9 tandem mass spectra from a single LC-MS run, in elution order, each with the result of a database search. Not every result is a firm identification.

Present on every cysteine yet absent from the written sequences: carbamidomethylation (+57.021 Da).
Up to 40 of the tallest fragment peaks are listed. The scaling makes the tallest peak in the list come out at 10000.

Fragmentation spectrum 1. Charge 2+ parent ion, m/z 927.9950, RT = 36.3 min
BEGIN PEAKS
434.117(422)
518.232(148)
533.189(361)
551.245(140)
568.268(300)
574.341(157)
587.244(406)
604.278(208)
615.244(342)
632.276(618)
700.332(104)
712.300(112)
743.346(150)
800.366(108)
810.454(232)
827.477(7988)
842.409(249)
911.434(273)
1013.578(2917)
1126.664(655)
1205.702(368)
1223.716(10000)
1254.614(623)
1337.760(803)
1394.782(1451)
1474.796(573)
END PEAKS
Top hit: VVDM(ox)GNPLSVPVGGATLGR
Certainty: fairly confident
Identified fragments:
BEGIN PEAKS
434.117(422) n/a
518.232(148) b5
533.189(361) n/a
551.245(140) n/a
568.268(300) n/a
574.341(157) n/a
587.244(406) n/a
604.278(208) a6
615.244(342) b6-NH3
632.276(618) b6
700.332(104) n/a
712.300(112) b7-NH3
743.346(150) n/a
800.366(108) n/a
810.454(232) y9-NH3
827.477(7988) y9
842.409(249) b8
911.434(273) b9-H2O
1013.578(2917) y11
1126.664(655) y12
1205.702(368) y13-H2O
1223.716(10000) y13
1254.614(623) n/a
1337.760(803) y14
1394.782(1451) y15
1474.796(573) n/a
END PEAKS

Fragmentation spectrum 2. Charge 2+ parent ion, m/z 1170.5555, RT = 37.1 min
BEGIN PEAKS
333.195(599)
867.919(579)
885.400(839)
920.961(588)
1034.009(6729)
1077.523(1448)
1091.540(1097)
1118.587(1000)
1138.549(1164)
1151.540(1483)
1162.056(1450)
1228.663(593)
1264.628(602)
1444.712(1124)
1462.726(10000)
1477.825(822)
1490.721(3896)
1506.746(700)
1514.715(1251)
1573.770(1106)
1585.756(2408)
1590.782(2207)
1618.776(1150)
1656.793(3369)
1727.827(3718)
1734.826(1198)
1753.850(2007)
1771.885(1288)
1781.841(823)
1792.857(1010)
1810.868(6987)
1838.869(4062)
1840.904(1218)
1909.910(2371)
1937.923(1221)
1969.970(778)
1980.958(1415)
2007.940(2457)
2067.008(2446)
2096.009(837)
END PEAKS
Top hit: M(ox)PS(fo)AVGYQPTLSTEMGTLQER
Certainty: doubtful
Lower-ranked matches: MP(ox)S(fo)AVGYQPTLSTEMGTLQER [doubtful]
Identified fragments for the leading candidate:
BEGIN PEAKS
333.195(599) n/a
867.919(579) n/a
885.400(839) n/a
920.961(588) n/a
1034.009(6729) n/a
1077.523(1448) n/a
1091.540(1097) n/a
1118.587(1000) n/a
1138.549(1164) parent-CH4SO++
1151.540(1483) y10
1162.056(1450) n/a
1228.663(593) n/a
1264.628(602) y11
1444.712(1124) y13-H2O
1462.726(10000) y13
1477.825(822) n/a
1490.721(3896) n/a
1506.746(700) n/a
1514.715(1251) n/a
1573.770(1106) y14-NH3
1585.756(2408) n/a
1590.782(2207) y14
1618.776(1150) n/a
1656.793(3369) n/a
1727.827(3718) n/a
1734.826(1198) n/a
1753.850(2007) y15
1771.885(1288) n/a
1781.841(823) n/a
1792.857(1010) y16-H2O
1810.868(6987) y16
1838.869(4062) n/a
1840.904(1218) n/a
1909.910(2371) n/a
1937.923(1221) n/a
1969.970(778) n/a
1980.958(1415) y18
2007.940(2457) n/a
2067.008(2446) n/a
2096.009(837) y19
END PEAKS

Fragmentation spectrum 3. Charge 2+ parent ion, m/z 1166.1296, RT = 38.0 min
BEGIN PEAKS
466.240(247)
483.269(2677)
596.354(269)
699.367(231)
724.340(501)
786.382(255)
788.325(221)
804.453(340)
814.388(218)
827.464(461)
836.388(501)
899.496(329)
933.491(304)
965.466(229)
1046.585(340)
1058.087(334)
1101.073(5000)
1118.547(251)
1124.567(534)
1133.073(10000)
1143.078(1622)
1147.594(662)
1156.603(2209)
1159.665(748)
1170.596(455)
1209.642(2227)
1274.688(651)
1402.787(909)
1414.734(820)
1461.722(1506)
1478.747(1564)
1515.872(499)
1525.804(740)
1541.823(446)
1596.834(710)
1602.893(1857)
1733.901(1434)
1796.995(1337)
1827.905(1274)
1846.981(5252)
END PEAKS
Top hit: TNFGIGHSIKDLLEAHIPPGGR via the M+2 peak
Certainty: confident
Identified fragments:
BEGIN PEAKS
466.240(247) y5-NH3
483.269(2677) y5
596.354(269) y6
699.367(231) n/a
724.340(501) n/a
786.382(255) n/a
788.325(221) n/a
804.453(340) y8
814.388(218) b8
827.464(461) n/a
836.388(501) n/a
899.496(329) n/a
933.491(304) y9
965.466(229) n/a
1046.585(340) y10
1058.087(334) n/a
1101.073(5000) n/a
1118.547(251) n/a
1124.567(534) n/a
1133.073(10000) n/a
1143.078(1622) n/a
1147.594(662) n/a
1156.603(2209) parent-NH3++
1159.665(748) y11
1170.596(455) b11
1209.642(2227) n/a
1274.688(651) y12
1402.787(909) y13
1414.734(820) n/a
1461.722(1506) n/a
1478.747(1564) n/a
1515.872(499) y14
1525.804(740) b14
1541.823(446) n/a
1596.834(710) b15
1602.893(1857) y15
1733.901(1434) b16
1796.995(1337) y17
1827.905(1274) n/a
1846.981(5252) b17
END PEAKS

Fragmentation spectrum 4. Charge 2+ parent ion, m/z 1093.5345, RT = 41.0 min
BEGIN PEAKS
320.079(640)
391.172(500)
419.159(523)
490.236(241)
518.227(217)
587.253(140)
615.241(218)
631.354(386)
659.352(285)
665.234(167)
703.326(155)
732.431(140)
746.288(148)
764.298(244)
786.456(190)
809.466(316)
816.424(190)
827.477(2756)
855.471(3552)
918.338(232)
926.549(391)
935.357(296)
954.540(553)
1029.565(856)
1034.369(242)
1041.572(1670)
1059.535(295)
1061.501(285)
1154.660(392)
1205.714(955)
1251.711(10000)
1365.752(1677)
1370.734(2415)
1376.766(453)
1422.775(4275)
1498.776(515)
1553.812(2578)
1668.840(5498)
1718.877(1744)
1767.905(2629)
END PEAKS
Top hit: GM(ox)DVVDMGNPLSVPVGGAT(fo)LGR
Certainty: tentative
Lower-ranked matches: GM(ox)DVVDMGNPLS(fo)VPVGGATLGR [tentative]
Identified fragments for the leading candidate:
BEGIN PEAKS
320.079(640) n/a
391.172(500) n/a
419.159(523) b4
490.236(241) a5
518.227(217) b5
587.253(140) n/a
615.241(218) b6-H2O
631.354(386) n/a
659.352(285) y7
665.234(167) n/a
703.326(155) n/a
732.431(140) n/a
746.288(148) b7-H2O
764.298(244) b7
786.456(190) n/a
809.466(316) n/a
816.424(190) n/a
827.477(2756) n/a
855.471(3552) y9
918.338(232) b9-NH3
926.549(391) n/a
935.357(296) b9
954.540(553) y10
1029.565(856) n/a
1034.369(242) n/a
1041.572(1670) y11
1059.535(295) n/a
1061.501(285) n/a
1154.660(392) y12
1205.714(955) n/a
1251.711(10000) y13
1365.752(1677) y14
1370.734(2415) n/a
1376.766(453) n/a
1422.775(4275) y15
1498.776(515) n/a
1553.812(2578) y16
1668.840(5498) y17
1718.877(1744) n/a
1767.905(2629) y18
END PEAKS

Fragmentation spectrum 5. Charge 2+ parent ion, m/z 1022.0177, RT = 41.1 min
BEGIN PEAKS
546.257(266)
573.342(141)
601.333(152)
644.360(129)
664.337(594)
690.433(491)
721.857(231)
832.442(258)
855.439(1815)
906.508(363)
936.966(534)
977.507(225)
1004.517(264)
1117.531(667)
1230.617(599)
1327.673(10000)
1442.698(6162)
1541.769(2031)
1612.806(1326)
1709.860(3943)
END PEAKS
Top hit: GIYPAVDPLD(-h2o)STSTMLQPR
Certainty: tentative
Lower-ranked matches: GIYPAVDPLDS(-h2o)TSTMLQPR [doubtful]; GIYPAVDPLDST(-h2o)STMLQPR [doubtful]
Identified fragments for the leading candidate:
BEGIN PEAKS
546.257(266) n/a
573.342(141) a6
601.333(152) b6
644.360(129) y5
664.337(594) y12++
690.433(491) n/a
721.857(231) y13++
832.442(258) y7
855.439(1815) y16++
906.508(363) n/a
936.966(534) y17++
977.507(225) n/a
1004.517(264) n/a
1117.531(667) y10
1230.617(599) y11
1327.673(10000) y12
1442.698(6162) y13
1541.769(2031) y14
1612.806(1326) y15
1709.860(3943) y16
END PEAKS

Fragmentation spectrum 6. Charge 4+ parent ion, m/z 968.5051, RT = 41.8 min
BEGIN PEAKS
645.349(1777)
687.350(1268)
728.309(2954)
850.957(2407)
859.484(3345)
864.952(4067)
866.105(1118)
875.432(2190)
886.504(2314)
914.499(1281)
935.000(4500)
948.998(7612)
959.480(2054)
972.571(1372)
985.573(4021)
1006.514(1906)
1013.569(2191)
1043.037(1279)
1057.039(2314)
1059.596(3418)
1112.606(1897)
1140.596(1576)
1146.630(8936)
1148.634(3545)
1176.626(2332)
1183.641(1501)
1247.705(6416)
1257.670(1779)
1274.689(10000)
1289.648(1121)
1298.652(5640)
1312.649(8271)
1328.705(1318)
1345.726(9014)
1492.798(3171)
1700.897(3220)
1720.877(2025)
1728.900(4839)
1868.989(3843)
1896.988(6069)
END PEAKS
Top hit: KGSITSIQAVYVPADDLTDPAPATT(fo)FAHLDATTVLSR
Certainty: doubtful
Lower-ranked matches: KGSITSIQAVYVPADDLTDPAPAT(fo)TFAHLDATTVLSR [doubtful]
Identified fragments for the leading candidate:
BEGIN PEAKS
645.349(1777) n/a
687.350(1268) n/a
728.309(2954) n/a
850.957(2407) n/a
859.484(3345) n/a
864.952(4067) y16++
866.105(1118) n/a
875.432(2190) y25+++
886.504(2314) b9
914.499(1281) n/a
935.000(4500) n/a
948.998(7612) y18++
959.480(2054) n/a
972.571(1372) n/a
985.573(4021) b10
1006.514(1906) y19++
1013.569(2191) n/a
1043.037(1279) n/a
1057.039(2314) y20++
1059.596(3418) n/a
1112.606(1897) y10
1140.596(1576) n/a
1146.630(8936) n/a
1148.634(3545) b11
1176.626(2332) n/a
1183.641(1501) y11
1247.705(6416) b12
1257.670(1779) n/a
1274.689(10000) n/a
1289.648(1121) n/a
1298.652(5640) n/a
1312.649(8271) y25++
1328.705(1318) n/a
1345.726(9014) n/a
1492.798(3171) n/a
1700.897(3220) n/a
1720.877(2025) n/a
1728.900(4839) y16
1868.989(3843) n/a
1896.988(6069) y18
END PEAKS

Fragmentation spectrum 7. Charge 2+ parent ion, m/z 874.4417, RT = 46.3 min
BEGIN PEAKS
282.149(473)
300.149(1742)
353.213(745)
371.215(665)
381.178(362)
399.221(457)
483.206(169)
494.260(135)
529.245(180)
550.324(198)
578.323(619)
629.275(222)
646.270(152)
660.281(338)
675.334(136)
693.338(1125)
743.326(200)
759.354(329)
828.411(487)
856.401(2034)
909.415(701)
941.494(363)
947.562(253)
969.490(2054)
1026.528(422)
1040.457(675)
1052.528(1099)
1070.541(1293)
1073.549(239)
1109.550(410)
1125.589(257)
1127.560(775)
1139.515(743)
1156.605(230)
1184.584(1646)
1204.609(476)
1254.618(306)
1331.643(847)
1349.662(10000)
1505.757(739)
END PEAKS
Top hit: ELGVPIVMHDYLTGGF
Certainty: fairly confident
Identified fragments:
BEGIN PEAKS
282.149(473) b3-H2O
300.149(1742) n/a
353.213(745) n/a
371.215(665) n/a
381.178(362) y4
399.221(457) b4
483.206(169) internal-VMHD
494.260(135) y5
529.245(180) internal-HDYL
550.324(198) n/a
578.323(619) n/a
629.275(222) n/a
646.270(152) n/a
660.281(338) n/a
675.334(136) y12++
693.338(1125) internal-PIVMHD
743.326(200) n/a
759.354(329) n/a
828.411(487) n/a
856.401(2034) n/a
909.415(701) y8
941.494(363) n/a
947.562(253) n/a
969.490(2054) n/a
1026.528(422) n/a
1040.457(675) y9
1052.528(1099) n/a
1070.541(1293) n/a
1073.549(239) b10-H2O
1109.550(410) n/a
1125.589(257) n/a
1127.560(775) n/a
1139.515(743) y10
1156.605(230) n/a
1184.584(1646) n/a
1204.609(476) n/a
1254.618(306) b11
1331.643(847) y12-H2O
1349.662(10000) y12
1505.757(739) y14
END PEAKS

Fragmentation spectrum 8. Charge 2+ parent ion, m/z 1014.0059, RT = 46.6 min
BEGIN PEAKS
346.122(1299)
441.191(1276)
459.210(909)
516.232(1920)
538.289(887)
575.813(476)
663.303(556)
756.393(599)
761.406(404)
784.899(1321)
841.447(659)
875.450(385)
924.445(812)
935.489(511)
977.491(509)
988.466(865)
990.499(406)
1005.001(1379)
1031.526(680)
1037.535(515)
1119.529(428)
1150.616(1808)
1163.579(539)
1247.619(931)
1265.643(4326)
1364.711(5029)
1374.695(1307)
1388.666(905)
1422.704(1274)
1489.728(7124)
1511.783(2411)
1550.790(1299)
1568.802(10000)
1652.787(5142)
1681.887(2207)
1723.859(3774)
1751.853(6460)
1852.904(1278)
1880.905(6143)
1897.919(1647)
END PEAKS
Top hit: (fo)-ESTLGFVDLLRDDYVEK
Certainty: fairly confident
Identified fragments:
BEGIN PEAKS
346.122(1299) b3
441.191(1276) n/a
459.210(909) b4
516.232(1920) b5
538.289(887) y4
575.813(476) y9++
663.303(556) b6
756.393(599) y12++
761.406(404) n/a
784.899(1321) y13++
841.447(659) y14++
875.450(385) n/a
924.445(812) y7
935.489(511) y16++
977.491(509) n/a
988.466(865) n/a
990.499(406) n/a
1005.001(1379) parent-H2O++
1031.526(680) n/a
1037.535(515) y8
1119.529(428) n/a
1150.616(1808) y9
1163.579(539) n/a
1247.619(931) n/a
1265.643(4326) y10
1364.711(5029) y11
1374.695(1307) b12
1388.666(905) n/a
1422.704(1274) n/a
1489.728(7124) b13
1511.783(2411) y12
1550.790(1299) y13-H2O
1568.802(10000) y13
1652.787(5142) b14
1681.887(2207) y14
1723.859(3774) a15
1751.853(6460) b15
1852.904(1278) a16
1880.905(6143) b16
1897.919(1647) n/a
END PEAKS

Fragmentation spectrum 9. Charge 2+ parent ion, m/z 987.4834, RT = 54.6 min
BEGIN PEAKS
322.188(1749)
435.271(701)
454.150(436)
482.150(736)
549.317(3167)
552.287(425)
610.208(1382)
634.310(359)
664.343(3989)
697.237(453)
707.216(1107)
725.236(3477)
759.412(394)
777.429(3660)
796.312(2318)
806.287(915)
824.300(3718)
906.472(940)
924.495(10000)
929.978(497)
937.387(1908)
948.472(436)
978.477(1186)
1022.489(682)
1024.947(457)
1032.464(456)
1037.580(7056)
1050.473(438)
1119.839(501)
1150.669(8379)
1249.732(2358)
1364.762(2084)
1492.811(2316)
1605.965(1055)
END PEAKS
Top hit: DVNEQDVLLFIDNIFR plus an aluminium ion in place of three protons (+23.958 Da), site not determined
Certainty: fairly confident
Identified fragments:
BEGIN PEAKS
322.188(1749) y2
435.271(701) y3
454.150(436) a4
482.150(736) b4
549.317(3167) y4
552.287(425) n/a
610.208(1382) b5
634.310(359) n/a
664.343(3989) y5
697.237(453) a6
707.216(1107) b6-H2O
725.236(3477) b6
759.412(394) y6-H2O
777.429(3660) y6
796.312(2318) a7
806.287(915) b7-H2O
824.300(3718) b7
906.472(940) n/a
924.495(10000) y7
929.978(497) n/a
937.387(1908) b8
948.472(436) n/a
978.477(1186) parent-H2O++
1022.489(682) n/a
1024.947(457) n/a
1032.464(456) b9-H2O
1037.580(7056) y8
1050.473(438) b9
1119.839(501) n/a
1150.669(8379) y9
1249.732(2358) y10
1364.762(2084) y11
1492.811(2316) y12
1605.965(1055) n/a
END PEAKS

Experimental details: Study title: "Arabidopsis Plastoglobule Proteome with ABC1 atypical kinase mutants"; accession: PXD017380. Organism(s): Arabidopsis thaliana. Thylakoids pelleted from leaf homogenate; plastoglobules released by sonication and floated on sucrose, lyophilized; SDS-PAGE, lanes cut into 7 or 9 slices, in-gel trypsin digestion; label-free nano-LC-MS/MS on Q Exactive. Conditions of this sample: strain: Col-0; time: 2.5 weeks growth; medium: soil, 16 hour photoperiod. The proteins were cleaved with trypsin. The mass spectrometer used for acquisition was Q Exactive.